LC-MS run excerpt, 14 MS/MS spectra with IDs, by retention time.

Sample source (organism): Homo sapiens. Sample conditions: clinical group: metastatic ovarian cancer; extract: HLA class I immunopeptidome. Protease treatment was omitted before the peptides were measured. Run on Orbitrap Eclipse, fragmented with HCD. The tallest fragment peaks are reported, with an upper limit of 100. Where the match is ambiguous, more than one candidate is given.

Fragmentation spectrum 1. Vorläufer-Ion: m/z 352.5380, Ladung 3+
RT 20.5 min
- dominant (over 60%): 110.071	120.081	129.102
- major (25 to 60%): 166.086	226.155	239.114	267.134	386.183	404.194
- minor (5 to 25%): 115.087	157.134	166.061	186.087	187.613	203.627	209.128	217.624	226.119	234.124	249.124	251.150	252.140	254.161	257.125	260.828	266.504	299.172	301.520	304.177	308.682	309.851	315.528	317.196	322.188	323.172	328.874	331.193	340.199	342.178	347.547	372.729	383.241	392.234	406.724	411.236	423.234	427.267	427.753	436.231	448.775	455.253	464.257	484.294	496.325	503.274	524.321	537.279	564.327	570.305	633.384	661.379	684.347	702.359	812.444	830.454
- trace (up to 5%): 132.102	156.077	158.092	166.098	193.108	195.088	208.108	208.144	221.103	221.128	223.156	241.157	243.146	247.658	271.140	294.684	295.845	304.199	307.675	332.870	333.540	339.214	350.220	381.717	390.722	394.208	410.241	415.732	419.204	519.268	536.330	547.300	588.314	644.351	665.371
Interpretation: KPKNAIHTF (confident, 99%)
Elemental formula: C49H78N14O12
Calculated monoisotopic mass: 1054.5924 Da
Precursor error: -0.2 ppm
Matched intensity: 48%
Source protein: Catalase (CAT, P04040)
Assigned peaks:
166.086 y1+
267.134 y2+
404.194 y3+
588.314 y5+
702.359 y6+
830.454 y7+
415.732 y7++
464.257 y8++
226.155 b2+
249.124 y2-H2O+
386.183 y3-H2O+
570.305 y5-H2O+
684.347 y6-H2O+
812.444 y7-H2O+
406.724 y7-H2O++
455.253 y8-H2O++
208.144 b2-H2O+
209.128 b2-NH3+
299.172 int. NAI
322.188 int. AIH
340.199 int. PKN
411.236 int. PKNA
423.234 int. AIHT
427.267 int. KNAI
436.231 int. NAIH
524.321 int. PKNAI
661.379 int. PKNAIH
110.071 Imm-H
120.081 Imm-F

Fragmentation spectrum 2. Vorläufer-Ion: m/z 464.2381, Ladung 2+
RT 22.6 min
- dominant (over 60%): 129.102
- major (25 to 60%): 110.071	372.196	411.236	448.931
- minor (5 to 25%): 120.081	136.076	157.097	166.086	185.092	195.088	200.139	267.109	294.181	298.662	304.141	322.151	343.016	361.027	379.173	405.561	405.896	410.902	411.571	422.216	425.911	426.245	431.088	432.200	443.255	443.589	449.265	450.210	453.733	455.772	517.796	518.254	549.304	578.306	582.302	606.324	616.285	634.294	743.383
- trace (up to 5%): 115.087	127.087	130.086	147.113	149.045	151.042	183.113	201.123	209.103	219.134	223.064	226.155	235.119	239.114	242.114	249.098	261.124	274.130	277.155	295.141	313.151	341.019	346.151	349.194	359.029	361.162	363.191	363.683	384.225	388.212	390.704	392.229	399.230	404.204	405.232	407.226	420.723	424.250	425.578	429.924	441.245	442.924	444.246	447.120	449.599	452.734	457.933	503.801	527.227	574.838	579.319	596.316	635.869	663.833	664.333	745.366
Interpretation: SPHGPSAKF (confident, 99%)
Elemental formula: C42H62N12O12
Calculated monoisotopic mass: 926.4610 Da
Precursor error: +0.7 ppm
Matched intensity: 28%
Source protein: Ribosome biogenesis protein BRX1 homolog (BRIX1, Q8TDN6)
Assigned peaks:
166.086 y1+
294.181 y2+
549.304 y5+
606.324 y6+
743.383 y7+
372.196 y7++
420.723 y8++
185.092 b2+
322.151 b3+
379.173 b4+
634.294 b7+
277.155 y2-NH3+
363.191 y7-H2O++
363.683 y7-NH3++
304.141 b3-H2O+
361.162 b4-H2O+
616.285 b7-H2O+
745.366 b8-NH3+
157.097 a2+
242.114 int. GPS
313.151 int. GPSA
384.225 int. PSAK
110.071 Imm-H
120.081 Imm-F

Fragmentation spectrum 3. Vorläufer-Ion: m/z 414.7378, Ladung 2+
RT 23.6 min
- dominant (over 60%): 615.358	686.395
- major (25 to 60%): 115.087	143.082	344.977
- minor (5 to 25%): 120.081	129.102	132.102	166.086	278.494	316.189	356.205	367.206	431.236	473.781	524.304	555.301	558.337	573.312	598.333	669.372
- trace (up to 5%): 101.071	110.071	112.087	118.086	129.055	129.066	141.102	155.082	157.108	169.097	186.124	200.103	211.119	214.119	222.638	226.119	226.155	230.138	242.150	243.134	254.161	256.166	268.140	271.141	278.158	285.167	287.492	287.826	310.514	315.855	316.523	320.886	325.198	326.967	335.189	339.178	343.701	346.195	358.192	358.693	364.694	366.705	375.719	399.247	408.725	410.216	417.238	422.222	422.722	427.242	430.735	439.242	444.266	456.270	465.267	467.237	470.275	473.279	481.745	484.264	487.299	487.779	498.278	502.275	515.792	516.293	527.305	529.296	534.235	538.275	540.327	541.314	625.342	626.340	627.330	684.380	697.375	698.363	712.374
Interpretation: AAAGARAQL (confident, 99%)
Elemental formula: C34H61N13O11
Calculated monoisotopic mass: 827.4613 Da
Precursor error: -0.4 ppm
Matched intensity: 54%
Source protein: KN motif and ankyrin repeat domain-containing protein 3 (KANK3, Q6NY19)
Assigned peaks:
132.102 y1+
487.299 y4+
558.337 y5+
615.358 y6+
686.395 y7+
343.701 y7++
143.082 b2+
214.119 b3+
271.141 b4+
498.278 b6+
697.375 b8+
242.150 y2-H2O+
243.134 y2-NH3+
470.275 y4-NH3+
541.314 y5-NH3+
598.333 y6-NH3+
669.372 y7-NH3+
335.189 y7-NH3++
115.087 a2+
186.124 a3+
129.066 int. AG
200.103 int. AQ
285.167 int. GAR
356.205 int. RAQ
427.242 int. ARAQ
101.071 Imm-Q
112.087 Imm-R-NH3

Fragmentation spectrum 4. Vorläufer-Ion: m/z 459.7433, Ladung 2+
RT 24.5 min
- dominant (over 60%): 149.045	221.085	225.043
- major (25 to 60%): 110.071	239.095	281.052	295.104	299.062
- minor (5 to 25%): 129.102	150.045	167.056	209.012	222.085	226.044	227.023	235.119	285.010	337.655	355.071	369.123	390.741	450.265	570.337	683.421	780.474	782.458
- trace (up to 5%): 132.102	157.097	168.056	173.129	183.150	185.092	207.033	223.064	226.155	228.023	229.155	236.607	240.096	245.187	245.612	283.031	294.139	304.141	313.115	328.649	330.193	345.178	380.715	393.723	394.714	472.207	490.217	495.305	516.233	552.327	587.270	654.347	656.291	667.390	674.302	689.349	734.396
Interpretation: SPHGHASLL (probable, 90%)
Elemental formula: C40H63N13O12
Calculated monoisotopic mass: 917.4719 Da
Precursor error: +0.1 ppm
Matched intensity: 8%
Source protein: Histone deacetylase 5 (HDAC5, Q9UQL6)
Assigned peaks:
132.102 y1+
245.187 y2+
734.396 y7+
185.092 b2+
516.233 b5+
587.270 b6+
294.139 b6++
674.302 b7+
337.655 b7++
304.141 b3-H2O+
656.291 b7-H2O+
328.649 b7-H2O++
157.097 a2+
110.071 Imm-H

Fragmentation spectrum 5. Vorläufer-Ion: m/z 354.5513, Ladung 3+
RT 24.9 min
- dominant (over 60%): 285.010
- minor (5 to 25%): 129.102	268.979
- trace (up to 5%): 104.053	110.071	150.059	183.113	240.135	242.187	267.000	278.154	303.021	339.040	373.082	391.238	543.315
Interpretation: KATEKILKM (probable, 90%)
Elemental formula: C47H88N12O13S
Calculated monoisotopic mass: 1060.6315 Da
Precursor error: +0.6 ppm
Matched intensity: 5%
Source protein: GTPase IMAP family member 4 (GIMAP4, Q9NUV9)
Assigned peaks:
150.059 y1+
278.154 y2+
391.238 y3+
183.113 b2-NH3+
104.053 Imm-M

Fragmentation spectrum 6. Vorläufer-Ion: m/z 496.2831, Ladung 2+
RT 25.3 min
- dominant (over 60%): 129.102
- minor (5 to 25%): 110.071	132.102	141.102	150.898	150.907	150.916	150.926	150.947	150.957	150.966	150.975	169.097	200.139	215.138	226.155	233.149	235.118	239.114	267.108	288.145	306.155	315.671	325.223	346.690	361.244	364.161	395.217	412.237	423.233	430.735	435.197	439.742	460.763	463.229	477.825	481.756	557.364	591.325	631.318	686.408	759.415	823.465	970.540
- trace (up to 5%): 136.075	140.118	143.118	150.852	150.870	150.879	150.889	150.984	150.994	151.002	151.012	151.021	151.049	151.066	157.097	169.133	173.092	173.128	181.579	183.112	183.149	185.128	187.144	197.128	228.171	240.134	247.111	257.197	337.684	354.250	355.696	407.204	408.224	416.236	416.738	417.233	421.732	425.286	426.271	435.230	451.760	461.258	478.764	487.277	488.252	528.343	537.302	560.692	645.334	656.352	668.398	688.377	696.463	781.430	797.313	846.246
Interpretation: APHEPVKTL (confident, 99%)
Elemental formula: C45H74N12O13
Calculated monoisotopic mass: 990.5498 Da
Precursor error: +1.8 ppm
Matched intensity: 32%
Source protein: E3 ubiquitin-protein ligase MGRN1 (MGRN1, O60291)
Assigned peaks:
132.102 y1+
233.149 y2+
361.244 y3+
557.364 y5+
686.408 y6+
823.465 y7+
412.237 y7++
460.763 y8++
169.097 b2+
306.155 b3+
435.197 b4+
631.318 b6+
759.415 b7+
430.735 b8++
215.138 y2-H2O+
668.398 y6-H2O+
451.760 y8-H2O++
288.145 b3-H2O+
421.732 b8-H2O++
141.102 a2+
407.204 a4+
487.277 precursor-H2O++
325.223 int. PVK
364.161 int. PHE
426.271 int. PVKT
463.229 int. HEPV
688.377 int. PHEPVK
110.071 Imm-H

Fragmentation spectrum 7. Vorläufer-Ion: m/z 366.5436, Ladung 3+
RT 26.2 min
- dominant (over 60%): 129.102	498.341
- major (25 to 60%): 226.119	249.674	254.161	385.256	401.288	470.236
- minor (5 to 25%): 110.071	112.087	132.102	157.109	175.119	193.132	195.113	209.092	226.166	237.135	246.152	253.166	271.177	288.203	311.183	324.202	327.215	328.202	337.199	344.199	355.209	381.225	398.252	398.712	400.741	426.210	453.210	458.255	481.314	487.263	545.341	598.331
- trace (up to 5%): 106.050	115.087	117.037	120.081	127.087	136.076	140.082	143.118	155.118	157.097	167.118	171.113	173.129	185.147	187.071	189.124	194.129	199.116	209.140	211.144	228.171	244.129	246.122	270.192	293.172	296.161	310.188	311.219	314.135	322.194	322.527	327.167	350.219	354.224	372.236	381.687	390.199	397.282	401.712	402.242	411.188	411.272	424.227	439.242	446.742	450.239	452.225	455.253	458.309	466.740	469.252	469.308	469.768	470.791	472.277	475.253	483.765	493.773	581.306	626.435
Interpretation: GPRQNSRLGL (probable, 90%)
Elemental formula: C45H80N18O14
Calculated monoisotopic mass: 1096.6101 Da
Precursor error: -1.1 ppm
Matched intensity: 9%
Source protein: tRNA-splicing endonuclease subunit Sen34 (TSEN34, Q9BSV6)
Assigned peaks:
132.102 y1+
189.124 y2+
458.309 y4+
545.341 y5+
472.277 y8++
311.183 b3+
439.242 b4+
398.712 b7++
455.253 b8++
483.765 b9++
171.113 y2-H2O+
293.172 b3-H2O+
390.199 b7-NH3++
446.742 b8-NH3++
475.253 b9-NH3++
127.087 a2+
112.087 Imm-R-NH3
Probably co-isolated: RPTDKPLRL (3+), giving b2+ 254.161, y2+ 288.203, b3+ 355.209, y3+ 401.288, b4+ 470.236, y4+ 498.341, b5+ 598.331, y5+ 626.435

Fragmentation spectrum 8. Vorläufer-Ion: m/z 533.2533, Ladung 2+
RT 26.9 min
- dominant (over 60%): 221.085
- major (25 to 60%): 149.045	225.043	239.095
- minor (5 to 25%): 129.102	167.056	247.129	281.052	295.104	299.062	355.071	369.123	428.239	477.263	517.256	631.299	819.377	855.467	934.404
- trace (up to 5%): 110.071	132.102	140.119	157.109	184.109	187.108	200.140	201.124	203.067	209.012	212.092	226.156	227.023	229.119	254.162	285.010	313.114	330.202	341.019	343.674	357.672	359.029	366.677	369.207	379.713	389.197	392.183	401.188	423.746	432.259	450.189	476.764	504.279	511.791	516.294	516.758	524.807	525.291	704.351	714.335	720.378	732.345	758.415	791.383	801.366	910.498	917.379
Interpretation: RTMQNTSDL (probable, 90%)
Elemental formula: C41H72N14O17S
Calculated monoisotopic mass: 1064.4921 Da
Precursor error: -0.0 ppm
Matched intensity: 13%
Source protein: Junction plakoglobin (JUP, P14923)
Assigned peaks:
132.102 y1+
247.129 y2+
389.197 b3+
517.256 b4+
631.299 b5+
732.345 b6+
366.677 b6++
819.377 b7+
934.404 b8+
229.119 y2-H2O+
714.335 b6-H2O+
357.672 b6-H2O++
801.366 b7-H2O+
401.188 b7-H2O++
917.379 b8-NH3+
704.351 a6+
791.383 a7+

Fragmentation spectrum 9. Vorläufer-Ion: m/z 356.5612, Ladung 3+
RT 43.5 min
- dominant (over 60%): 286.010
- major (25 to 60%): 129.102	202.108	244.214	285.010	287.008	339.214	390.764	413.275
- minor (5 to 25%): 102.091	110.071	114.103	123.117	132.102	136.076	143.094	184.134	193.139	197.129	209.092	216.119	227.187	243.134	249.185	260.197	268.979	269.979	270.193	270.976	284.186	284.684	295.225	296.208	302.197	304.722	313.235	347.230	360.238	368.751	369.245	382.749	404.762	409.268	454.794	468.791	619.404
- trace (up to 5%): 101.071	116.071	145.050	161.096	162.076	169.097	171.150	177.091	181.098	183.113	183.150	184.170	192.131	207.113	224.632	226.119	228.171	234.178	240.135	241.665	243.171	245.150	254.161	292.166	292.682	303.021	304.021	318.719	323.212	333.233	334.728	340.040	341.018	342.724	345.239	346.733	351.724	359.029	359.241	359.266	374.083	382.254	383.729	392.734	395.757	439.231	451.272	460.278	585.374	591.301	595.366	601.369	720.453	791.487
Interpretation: RLRPITAQL (probable, 90%)
Elemental formula: C47H86N16O12
Calculated monoisotopic mass: 1066.6611 Da
Precursor error: +0.6 ppm
Matched intensity: 12%
Source protein: Dedicator of cytokinesis protein 7 (DOCK7, Q96N67)
Assigned peaks:
132.102 y1+
270.193 b2+
318.719 b5++
369.245 b6++
404.762 b7++
468.791 b8++
243.134 y2-NH3+
409.268 b3-NH3+
619.404 b5-NH3+
720.453 b6-NH3+
360.238 b6-H2O++
791.487 b7-NH3+
395.757 b7-H2O++
460.278 b8-NH3++
101.071 Imm-Q

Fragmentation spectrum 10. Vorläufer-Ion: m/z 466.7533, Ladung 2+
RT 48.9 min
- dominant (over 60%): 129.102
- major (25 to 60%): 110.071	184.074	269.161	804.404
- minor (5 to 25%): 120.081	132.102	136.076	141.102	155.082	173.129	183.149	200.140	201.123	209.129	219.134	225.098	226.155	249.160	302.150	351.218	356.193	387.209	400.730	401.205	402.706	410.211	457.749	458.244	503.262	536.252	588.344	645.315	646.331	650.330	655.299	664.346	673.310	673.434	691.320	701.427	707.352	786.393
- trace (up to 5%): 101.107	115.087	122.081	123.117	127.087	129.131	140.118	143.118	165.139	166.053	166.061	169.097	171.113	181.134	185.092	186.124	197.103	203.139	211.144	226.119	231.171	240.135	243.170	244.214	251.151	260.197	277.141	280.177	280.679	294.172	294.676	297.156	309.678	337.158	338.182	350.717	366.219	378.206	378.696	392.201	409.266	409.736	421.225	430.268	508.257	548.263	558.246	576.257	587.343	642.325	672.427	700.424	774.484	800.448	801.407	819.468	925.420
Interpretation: KPGFFSHL (confident, 99%)
Elemental formula: C46H65N11O10
Calculated monoisotopic mass: 931.4916 Da
Precursor error: +0.5 ppm
Matched intensity: 41%
Source protein: 5'-nucleotidase domain-containing protein 1 (NT5DC1, Q5TFE4)
Assigned peaks:
132.102 y1+
269.161 y2+
356.193 y3+
503.262 y4+
650.330 y5+
707.352 y6+
804.404 y7+
402.706 y7++
226.155 b2+
664.346 b6+
801.407 b7+
401.205 b7++
251.151 y2-H2O+
338.182 y3-H2O+
786.393 y7-H2O+
209.129 b2-NH3+
646.331 b6-H2O+
392.201 b7-H2O++
101.107 a1+
457.749 precursor-H2O++
458.244 precursor-NH3++
302.150 int. PGF
536.252 int. PGFFS
673.310 int. PGFFSH
110.071 Imm-H
120.081 Imm-F

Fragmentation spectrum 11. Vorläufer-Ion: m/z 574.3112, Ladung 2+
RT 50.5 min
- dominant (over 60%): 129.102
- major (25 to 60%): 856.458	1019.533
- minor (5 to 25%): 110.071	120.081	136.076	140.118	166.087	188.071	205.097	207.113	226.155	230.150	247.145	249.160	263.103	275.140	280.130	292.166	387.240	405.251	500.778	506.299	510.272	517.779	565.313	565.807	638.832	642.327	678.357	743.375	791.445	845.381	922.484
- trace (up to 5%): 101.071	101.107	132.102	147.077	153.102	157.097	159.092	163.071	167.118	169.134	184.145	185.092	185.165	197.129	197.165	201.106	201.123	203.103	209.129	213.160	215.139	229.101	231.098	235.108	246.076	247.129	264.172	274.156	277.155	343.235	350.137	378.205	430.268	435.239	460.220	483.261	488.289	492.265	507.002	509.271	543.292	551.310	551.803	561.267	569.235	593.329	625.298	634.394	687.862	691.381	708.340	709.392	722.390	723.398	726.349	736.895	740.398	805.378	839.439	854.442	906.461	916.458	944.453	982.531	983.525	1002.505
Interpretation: KYITKSFNF (confident, 99%)
Elemental formula: C56H82N12O14
Calculated monoisotopic mass: 1146.6073 Da
Precursor error: +0.4 ppm
Matched intensity: 30%
Source protein: Poly(A)-specific ribonuclease PARN (PARN, O95453)
Assigned peaks:
166.087 y1+
280.130 y2+
642.327 y5+
743.375 y6+
856.458 y7+
292.166 b2+
405.251 b3+
506.299 b4+
634.394 b5+
982.531 b8+
263.103 y2-NH3+
625.298 y5-NH3+
726.349 y6-NH3+
839.439 y7-NH3+
1002.505 y8-NH3+
274.156 b2-H2O+
275.140 b2-NH3+
387.240 b3-H2O+
488.289 b4-H2O+
483.261 b8-NH3++
101.107 a1+
264.172 a2+
565.313 precursor-H2O++
343.235 int. ITK
378.205 int. YIT
430.268 int. ITKS
120.081 Imm-F
136.076 Imm-Y

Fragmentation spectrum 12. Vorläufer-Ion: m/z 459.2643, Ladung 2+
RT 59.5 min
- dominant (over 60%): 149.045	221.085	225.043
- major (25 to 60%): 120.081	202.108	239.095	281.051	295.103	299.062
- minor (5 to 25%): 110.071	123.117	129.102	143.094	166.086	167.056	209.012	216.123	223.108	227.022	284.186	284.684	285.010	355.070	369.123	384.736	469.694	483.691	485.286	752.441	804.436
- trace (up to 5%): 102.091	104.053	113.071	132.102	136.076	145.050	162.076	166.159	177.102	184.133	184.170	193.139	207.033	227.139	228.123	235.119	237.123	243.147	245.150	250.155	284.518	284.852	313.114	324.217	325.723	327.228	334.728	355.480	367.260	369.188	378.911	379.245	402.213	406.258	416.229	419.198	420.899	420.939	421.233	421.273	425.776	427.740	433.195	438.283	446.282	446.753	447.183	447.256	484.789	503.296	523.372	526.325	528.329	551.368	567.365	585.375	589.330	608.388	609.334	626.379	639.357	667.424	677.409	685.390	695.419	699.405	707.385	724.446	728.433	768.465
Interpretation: LPRALGSGF (probable, 90%)
Elemental formula: C42H68N12O11
Calculated monoisotopic mass: 916.5131 Da
Precursor error: +1.1 ppm
Matched intensity: 11%
Source protein: Leucine-rich repeat-containing protein 58 (LRRC58, Q96CX6)
Assigned peaks:
166.086 y1+
223.108 y2+
707.385 y7+
804.436 y8+
438.283 b4+
551.368 b5+
608.388 b6+
695.419 b7+
752.441 b8+
677.409 b7-H2O+
523.372 a5+
667.424 a7+
724.446 a8+
120.081 Imm-F

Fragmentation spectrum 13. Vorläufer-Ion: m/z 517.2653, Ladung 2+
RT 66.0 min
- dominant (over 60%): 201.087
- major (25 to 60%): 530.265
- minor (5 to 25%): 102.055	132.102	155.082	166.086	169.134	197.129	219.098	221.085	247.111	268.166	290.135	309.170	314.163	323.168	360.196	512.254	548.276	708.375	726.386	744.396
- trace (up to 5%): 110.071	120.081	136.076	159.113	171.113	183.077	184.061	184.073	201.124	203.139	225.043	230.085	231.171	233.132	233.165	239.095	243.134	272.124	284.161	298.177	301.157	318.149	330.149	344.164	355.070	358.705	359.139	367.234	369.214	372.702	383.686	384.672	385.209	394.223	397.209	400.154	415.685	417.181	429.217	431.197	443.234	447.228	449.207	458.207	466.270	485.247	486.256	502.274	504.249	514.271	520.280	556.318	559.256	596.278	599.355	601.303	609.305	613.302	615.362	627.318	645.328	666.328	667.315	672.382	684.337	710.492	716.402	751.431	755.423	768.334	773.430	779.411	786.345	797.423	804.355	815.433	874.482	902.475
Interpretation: VM(ox)LSTPVAEA (confident, 99%)
Elemental formula: C44H76N10O16S
Calculated monoisotopic mass: 1032.5161 Da
Precursor error: -0.1 ppm
Matched intensity: 56%
Source protein: HLA class II histocompatibility antigen, DQ beta 2 chain (HLA-DQB2, P05538)
Assigned peaks:
219.098 y2+
290.135 y3+
486.256 y5+
247.111 b2+
360.196 b3+
447.228 b4+
548.276 b5+
645.328 b6+
744.396 b7+
815.433 b8+
201.087 y2-H2O+
272.124 y3-H2O+
429.217 b4-H2O+
530.265 b5-H2O+
627.318 b6-H2O+
726.386 b7-H2O+
751.431 b8-CH4SO+
797.423 b8-H2O+
520.280 a5+
716.402 a7+
169.134 int. PV-CO
171.113 int. VA
197.129 int. PV
201.124 int. LS
268.166 int. PVA
298.177 int. TPV
369.214 int. TPVA
385.209 int. STPV
397.209 int. PVAE
449.207 int. M(ox)LST
102.055 Imm-E

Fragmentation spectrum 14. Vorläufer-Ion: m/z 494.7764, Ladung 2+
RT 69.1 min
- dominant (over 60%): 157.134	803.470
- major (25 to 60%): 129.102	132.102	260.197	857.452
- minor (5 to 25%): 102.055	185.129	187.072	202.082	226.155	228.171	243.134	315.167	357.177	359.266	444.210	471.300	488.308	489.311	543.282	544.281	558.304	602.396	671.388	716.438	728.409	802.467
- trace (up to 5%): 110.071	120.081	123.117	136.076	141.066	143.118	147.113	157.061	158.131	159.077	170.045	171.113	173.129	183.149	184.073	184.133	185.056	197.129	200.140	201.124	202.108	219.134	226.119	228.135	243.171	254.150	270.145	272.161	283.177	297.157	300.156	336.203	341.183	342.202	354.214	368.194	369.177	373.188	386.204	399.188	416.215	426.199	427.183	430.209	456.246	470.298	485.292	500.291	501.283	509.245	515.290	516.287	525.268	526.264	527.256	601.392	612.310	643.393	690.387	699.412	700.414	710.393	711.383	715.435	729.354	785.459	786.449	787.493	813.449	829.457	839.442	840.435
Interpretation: KPQFGLGEL (confident, 99%)
Elemental formula: C46H73N11O13
Calculated monoisotopic mass: 987.5389 Da
Precursor error: -0.7 ppm
Matched intensity: 25%
Source protein: Collagen alpha-2(VIII) chain (COL8A2, P25067)
Assigned peaks:
132.102 y1+
226.155 b2+
354.214 b3+
501.283 b4+
558.304 b5+
671.388 b6+
728.409 b7+
857.452 b8+
243.134 y2-H2O+
300.156 y3-H2O+
710.393 b7-H2O+
711.383 b7-NH3+
839.442 b8-H2O+
643.393 a6+
700.414 a7+
829.457 a8+
228.135 int. GLG
357.177 int. GLGE
373.188 int. PQF
430.209 int. PQFG
102.055 Imm-E
120.081 Imm-F
Probably co-isolated: ALSNLEVKL (2+), giving b2+ 185.129, y2+ 260.197, b3+ 272.161, y3+ 359.266, b4+ 386.204, y4+ 488.308, y5+ 601.392, y6+ 715.435, y7+ 802.467